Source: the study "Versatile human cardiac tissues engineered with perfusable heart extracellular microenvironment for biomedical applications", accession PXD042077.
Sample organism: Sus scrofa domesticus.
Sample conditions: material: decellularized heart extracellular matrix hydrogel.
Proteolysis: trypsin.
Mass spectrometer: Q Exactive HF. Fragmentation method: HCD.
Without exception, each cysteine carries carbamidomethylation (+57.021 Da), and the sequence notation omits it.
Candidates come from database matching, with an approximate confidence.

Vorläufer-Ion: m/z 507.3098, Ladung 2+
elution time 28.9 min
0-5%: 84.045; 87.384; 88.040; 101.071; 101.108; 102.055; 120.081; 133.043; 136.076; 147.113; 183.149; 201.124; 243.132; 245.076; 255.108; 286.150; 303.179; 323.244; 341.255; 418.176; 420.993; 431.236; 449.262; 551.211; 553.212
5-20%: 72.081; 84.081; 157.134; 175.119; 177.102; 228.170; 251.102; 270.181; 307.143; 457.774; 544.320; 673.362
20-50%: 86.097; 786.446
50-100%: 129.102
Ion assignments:
immonium L/I	86.097
y6	786.446
immonium K-17	84.081
y5	673.362
y7^2	457.774
y4	544.320
b2	228.170
immonium V	72.081
y1	175.119
immonium E-18	84.045
y3	431.236
b3	341.255
y7-17^2	449.262
immonium E	102.055
int. LE	243.132
immonium Q	101.071
y2	303.179
b3-18	323.244
immonium K	101.108
y2-17	286.150
Best match: VKLEIQQR
Assignment confidence: 99%
Modifications: none; Molecular formula: C44H80N14O13; Precursor error: +2.1 ppm; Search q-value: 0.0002; Neutral mass: 1012.605 Da; Residues whose order the peaks leave open: none